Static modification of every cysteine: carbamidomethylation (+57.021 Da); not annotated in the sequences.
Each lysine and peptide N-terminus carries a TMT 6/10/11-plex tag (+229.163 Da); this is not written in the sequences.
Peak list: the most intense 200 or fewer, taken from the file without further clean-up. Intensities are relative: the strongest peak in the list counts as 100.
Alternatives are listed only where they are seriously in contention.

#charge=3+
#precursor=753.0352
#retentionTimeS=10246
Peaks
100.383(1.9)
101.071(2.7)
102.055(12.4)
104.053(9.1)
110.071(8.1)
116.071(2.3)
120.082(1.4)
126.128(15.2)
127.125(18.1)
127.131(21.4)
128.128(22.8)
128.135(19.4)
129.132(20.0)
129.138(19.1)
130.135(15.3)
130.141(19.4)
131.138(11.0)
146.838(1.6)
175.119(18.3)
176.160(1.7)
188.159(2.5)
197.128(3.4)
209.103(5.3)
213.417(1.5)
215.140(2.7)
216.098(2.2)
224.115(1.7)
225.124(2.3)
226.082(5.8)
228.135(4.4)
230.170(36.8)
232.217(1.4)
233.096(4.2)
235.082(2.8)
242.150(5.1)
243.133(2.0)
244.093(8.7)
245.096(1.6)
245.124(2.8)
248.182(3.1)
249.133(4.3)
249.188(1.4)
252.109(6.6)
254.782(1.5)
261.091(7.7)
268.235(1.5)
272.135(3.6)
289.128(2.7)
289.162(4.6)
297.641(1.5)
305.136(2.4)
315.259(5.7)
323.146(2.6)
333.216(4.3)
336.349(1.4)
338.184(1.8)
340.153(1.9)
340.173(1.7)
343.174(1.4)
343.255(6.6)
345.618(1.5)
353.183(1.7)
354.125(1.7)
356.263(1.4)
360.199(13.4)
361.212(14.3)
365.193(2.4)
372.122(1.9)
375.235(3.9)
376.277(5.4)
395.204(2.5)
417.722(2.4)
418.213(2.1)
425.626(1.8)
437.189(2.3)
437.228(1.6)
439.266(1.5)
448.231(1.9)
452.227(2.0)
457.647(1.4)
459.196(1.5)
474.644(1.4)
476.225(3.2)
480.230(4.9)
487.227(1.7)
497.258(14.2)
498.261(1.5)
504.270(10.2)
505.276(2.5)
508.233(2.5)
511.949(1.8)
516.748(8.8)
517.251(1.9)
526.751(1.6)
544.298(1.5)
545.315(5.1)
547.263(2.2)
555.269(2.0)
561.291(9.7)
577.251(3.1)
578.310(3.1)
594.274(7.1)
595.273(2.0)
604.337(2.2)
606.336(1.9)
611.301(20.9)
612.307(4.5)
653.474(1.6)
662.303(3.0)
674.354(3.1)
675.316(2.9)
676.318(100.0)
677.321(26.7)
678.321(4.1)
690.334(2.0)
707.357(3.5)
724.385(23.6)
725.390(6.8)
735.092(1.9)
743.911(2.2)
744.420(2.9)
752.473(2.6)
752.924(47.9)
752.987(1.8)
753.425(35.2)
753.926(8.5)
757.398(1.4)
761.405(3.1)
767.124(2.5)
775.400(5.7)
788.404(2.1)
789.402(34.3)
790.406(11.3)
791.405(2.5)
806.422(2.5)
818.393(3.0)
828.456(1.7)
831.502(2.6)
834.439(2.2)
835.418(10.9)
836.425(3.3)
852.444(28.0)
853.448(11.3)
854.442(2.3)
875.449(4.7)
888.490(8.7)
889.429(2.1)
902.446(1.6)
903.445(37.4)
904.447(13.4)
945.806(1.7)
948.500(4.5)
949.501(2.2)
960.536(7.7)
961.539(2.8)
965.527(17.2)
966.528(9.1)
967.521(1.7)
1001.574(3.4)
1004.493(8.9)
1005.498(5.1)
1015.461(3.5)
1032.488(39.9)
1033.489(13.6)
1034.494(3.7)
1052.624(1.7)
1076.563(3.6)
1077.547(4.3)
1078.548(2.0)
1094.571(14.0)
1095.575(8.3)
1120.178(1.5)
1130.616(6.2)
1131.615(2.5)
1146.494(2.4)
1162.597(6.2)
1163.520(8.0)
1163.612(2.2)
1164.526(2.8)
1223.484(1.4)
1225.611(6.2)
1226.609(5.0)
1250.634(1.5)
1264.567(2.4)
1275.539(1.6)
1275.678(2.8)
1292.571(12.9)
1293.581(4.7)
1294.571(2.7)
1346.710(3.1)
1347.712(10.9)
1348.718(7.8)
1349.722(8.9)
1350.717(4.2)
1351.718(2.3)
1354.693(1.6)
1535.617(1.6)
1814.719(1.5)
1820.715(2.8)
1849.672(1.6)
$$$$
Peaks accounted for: y1 +R at 175.12 | y2 +N at 289.16 | y3 +A at 360.20 | y4 +H at 497.26 | y4++ at 249.13 | y5 +N at 611.30 | y6 +L at 724.39 | y7 +Q at 852.44 | y8 +I at 965.53 | y9 +E at 1094.57 | y10 +M at 1225.61 | b1 +M at 361.21 | b2 +E[Methyl] at 504.27 | b3 +G at 561.29 | b4 +D at 676.32 | b5 +L at 789.40 | b6 +N at 903.45 | b7 +E at 1032.49 | b8 +M at 1163.52 | b9 +E at 1292.57 | y2-NH3 at 272.14 | y3-NH3 at 343.17 | y4-NH3 at 480.23 | y5-NH3 at 594.27 | y5-NH3++ at 297.64 | y6-NH3 at 707.36 | y7-NH3 at 835.42 | y7-NH3++ at 418.21 | y8-NH3 at 948.50 | y9-H2O at 1076.56 | y9-NH3 at 1077.55 | b7-NH3 at 1015.46 | b8-NH3 at 1146.49 | b9-NH3 at 1275.54 | a1 at 333.22 | a5 at 761.41 | a6 at 875.45 | a7 at 1004.49 | a9 at 1264.57 | HA internal at 209.10 | EI-CO internal at 215.14 | NE-CO internal at 216.10 | NH-CO internal at 224.12 | EI-H2O internal at 225.12 | NE-H2O internal at 226.08 | LN internal at 228.14 | EM-CO internal at 233.10 | IQ internal at 242.15 | EI internal at 243.13 | NE internal at 244.09 | NH internal at 252.11 | EM internal at 261.09 | NHA internal at 323.15 | LNH internal at 365.19 | NHAN internal at 437.19 | imm(Q) at 101.07 | imm(E) at 102.06 | imm(M) at 104.05 | imm(H) at 110.07 | whole tag at 230.17 | reporter ion at 126.13 | reporter ion at 127.13 | reporter ion at 127.13 | reporter ion at 128.13 | reporter ion at 128.14 | reporter ion at 129.13 | reporter ion at 129.14 | reporter ion at 130.14 | reporter ion at 130.14 | reporter ion at 131.14 | NE internal isotope at 245.10 | y4 isotope at 498.26 | b2 isotope at 505.28 | y5-NH3 isotope at 595.27 | y5 isotope at 612.31 | b4 isotope at 677.32 | b4 2nd isotope at 678.32 | y6 isotope at 725.39 | b5 isotope at 790.41 | b5 2nd isotope at 791.41 | y7-NH3 isotope at 836.43 | y7 isotope at 853.45 | y7 2nd isotope at 854.44 | b6 isotope at 904.45 | y8-NH3 isotope at 949.50 | y8 isotope at 966.53 | y8 2nd isotope at 967.52 | a7 isotope at 1005.50 | b7 isotope at 1033.49 | b7 2nd isotope at 1034.49 | y9-NH3 isotope at 1078.55 | y9 isotope at 1095.58 | b8 isotope at 1164.53 | y10 isotope at 1226.61 | b9 isotope at 1293.58 | b9 2nd isotope at 1294.57
Candidates, best first:
  ME[Methyl]GDLNEMEIQLNHANR	high, 90%
Calculated monoisotopic mass: 2256.0830 Da | Precursor error: +0.3 ppm | Share of listed intensity explained: 72% | Cleavages seen: 16 of 16

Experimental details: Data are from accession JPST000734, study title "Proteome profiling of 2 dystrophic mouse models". Sample species: Mus musculus. Sample details: strain: C57BL/6 background; material: tibialis anterior muscle; health: mixed: healthy and Duchenne muscular dystrophy models; time: 16 weeks of age; multiplexed genotypes: wild type, mdx, mdx52 (3 mice each). The digesting enzyme was trypsin. Spectra from Q Exactive, fragmentation method HCD.